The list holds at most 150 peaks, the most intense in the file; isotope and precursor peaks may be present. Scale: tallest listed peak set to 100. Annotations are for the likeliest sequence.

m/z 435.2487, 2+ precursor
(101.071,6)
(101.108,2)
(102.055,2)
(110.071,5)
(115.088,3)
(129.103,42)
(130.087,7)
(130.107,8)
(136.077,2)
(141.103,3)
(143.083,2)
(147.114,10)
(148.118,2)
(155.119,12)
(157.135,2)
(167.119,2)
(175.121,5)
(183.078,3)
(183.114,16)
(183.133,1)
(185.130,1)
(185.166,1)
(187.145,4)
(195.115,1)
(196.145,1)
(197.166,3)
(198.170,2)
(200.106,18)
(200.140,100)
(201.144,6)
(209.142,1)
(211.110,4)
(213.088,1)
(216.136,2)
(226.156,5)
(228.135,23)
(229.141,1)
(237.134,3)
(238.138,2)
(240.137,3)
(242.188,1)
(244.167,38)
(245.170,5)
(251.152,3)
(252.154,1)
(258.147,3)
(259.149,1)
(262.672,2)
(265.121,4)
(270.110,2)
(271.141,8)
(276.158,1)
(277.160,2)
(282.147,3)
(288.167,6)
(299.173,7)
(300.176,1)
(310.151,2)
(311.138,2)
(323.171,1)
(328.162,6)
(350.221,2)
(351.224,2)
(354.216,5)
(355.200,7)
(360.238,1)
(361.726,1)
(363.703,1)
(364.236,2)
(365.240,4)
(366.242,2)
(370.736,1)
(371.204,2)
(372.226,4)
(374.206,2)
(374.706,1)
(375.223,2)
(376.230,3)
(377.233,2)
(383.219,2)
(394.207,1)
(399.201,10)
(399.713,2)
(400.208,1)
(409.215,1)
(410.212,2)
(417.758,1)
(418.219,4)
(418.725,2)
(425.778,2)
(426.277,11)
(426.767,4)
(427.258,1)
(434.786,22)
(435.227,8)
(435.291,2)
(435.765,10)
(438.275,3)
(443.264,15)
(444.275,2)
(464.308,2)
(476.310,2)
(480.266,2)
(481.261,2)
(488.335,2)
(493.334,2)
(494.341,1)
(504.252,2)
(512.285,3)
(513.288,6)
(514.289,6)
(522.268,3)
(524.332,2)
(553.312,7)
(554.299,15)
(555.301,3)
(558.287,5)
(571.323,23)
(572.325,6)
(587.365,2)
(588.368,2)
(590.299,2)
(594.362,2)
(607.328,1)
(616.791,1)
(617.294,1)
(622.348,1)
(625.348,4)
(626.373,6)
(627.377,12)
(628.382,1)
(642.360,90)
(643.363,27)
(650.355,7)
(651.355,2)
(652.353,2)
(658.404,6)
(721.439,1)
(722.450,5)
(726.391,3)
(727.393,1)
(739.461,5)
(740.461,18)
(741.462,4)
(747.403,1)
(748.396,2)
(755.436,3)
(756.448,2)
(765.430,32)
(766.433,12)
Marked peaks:
ion	m/z
y(1) +K	147.114
y(2) +P	244.167
y(3) +Q	372.226
y(4) +A	443.264
y(5) +Q	571.323
y(6) +A	642.360
b(2) +NL	228.135
b(3) +A	299.173
y(1)-H2O	129.103
y(1)-NH3	130.087
y(2)-H2O	226.156
y(3)-H2O	354.216
y(3)-NH3	355.200
y(5)-NH3	554.299
b(2)-NH3	211.110
b(3)-NH3	282.147
a(2)	200.140
int LA-CO	157.135
int LA	185.130
int AQ	200.106
int AQA	271.141
int QAQ	328.162
int AQAQ	399.201
imm Q	101.071
imm K	101.108
y(1)-H2O isotope	130.107
y(1) isotope	148.118
a(2) isotope	201.144
b(2) isotope	229.141
y(2) isotope	245.170
b(3) isotope	300.176
int AQAQ isotope	400.208
y(5)-NH3 isotope	555.301
y(5) isotope	572.325
y(6) isotope	643.363
Rank 1: NLAQAQPK
Confidence: 99%
Not ruled out: none found
Modified residues: none | Formula: C37H64N12O12 | Calculated mass: 868.4767 Da | Error: +7.1 ppm | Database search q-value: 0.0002
Looks chimeric with: SKIDGGPPDYKK, charge 3, m/z 435.57; its peaks: b(2) 216.136, y(3) 438.275, b(6) 558.287, y(5) 650.355, y(6) 747.403

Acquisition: Sample origin: Acididesulfobacillus acetoxydans. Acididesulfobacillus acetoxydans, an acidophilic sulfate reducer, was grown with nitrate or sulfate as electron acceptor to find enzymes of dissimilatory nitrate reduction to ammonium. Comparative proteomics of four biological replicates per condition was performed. Conditions of this sample: strain: DSM 29876; material: cells; medium: anoxic basal medium with glycerol and yeast extract; time: mid-exponential phase; treatment: sulfate as electron acceptor (20 mM sulfate). The sample was digested using trypsin. The spectra come from Orbitrap Exploris 480, and fragmentation was by HCD.